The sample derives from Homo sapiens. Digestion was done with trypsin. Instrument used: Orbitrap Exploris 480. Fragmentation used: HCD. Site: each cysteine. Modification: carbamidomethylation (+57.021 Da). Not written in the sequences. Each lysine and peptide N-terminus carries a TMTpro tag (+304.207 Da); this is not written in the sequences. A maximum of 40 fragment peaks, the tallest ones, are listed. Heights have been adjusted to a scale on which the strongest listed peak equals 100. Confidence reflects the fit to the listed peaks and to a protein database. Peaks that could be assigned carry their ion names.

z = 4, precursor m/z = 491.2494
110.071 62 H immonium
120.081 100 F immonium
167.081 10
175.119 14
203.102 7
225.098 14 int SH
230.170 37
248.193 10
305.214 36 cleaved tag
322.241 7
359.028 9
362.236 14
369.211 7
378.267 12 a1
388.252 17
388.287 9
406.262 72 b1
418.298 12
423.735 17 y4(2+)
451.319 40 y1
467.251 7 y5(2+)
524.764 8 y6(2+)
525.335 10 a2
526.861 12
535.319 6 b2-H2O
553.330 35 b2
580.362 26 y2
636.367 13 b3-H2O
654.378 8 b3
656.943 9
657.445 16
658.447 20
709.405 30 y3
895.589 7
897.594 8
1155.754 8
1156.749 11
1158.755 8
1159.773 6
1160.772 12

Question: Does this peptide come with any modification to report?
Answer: No, nothing to report.

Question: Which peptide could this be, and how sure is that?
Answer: TFTEMDSHEEK [99%]

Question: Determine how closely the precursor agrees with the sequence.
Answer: The calculated m/z equals 491.2497; accordingly, the error equals -0.6 ppm.

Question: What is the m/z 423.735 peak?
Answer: The peak at m/z 423.735 comes from y4(2+), that is, the last 4 residues (HEEK), charge 2+.

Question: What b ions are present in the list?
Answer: b1, b2 and b3.

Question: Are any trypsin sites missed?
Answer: It has none.